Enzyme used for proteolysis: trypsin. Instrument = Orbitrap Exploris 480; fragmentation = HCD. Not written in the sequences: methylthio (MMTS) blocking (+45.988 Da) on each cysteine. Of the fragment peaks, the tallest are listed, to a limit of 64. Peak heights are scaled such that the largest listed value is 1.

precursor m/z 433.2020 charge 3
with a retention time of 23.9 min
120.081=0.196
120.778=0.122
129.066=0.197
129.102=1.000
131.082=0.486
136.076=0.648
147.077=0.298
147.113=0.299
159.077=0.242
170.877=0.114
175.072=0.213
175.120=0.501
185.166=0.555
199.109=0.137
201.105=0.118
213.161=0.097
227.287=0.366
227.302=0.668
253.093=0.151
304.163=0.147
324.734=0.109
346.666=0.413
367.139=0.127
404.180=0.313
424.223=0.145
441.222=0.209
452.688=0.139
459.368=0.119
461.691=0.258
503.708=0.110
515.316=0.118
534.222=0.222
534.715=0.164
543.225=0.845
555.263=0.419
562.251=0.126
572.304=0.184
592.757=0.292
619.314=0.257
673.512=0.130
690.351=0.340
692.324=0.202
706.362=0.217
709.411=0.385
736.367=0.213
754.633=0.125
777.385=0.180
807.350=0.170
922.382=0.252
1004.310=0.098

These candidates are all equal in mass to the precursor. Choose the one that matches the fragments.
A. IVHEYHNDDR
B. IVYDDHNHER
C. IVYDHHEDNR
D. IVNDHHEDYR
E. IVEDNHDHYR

Answer: B
Matched b and y ions stand at 5 for A, 14 for B, 9 for C, 5 for D and 5 for E.

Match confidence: 0.99
Peak labels: 136.076: Imm-Y; 175.120: y1; 185.166: a2; 213.161: b2; 253.093: int. DH; 304.163: y2; 346.666: y5^2; 367.139: int. DHN; 404.180: y6^2; 441.222: y3; 452.688: y7-H2O^2; 461.691: y7^2; 534.222: y8-H2O^2; 534.715: y8-NH3^2; 543.225: y8^2; 555.263: y4; 562.251: b9^2; 592.757: y9^2; 692.324: y5; 807.350: y6; 922.382: y7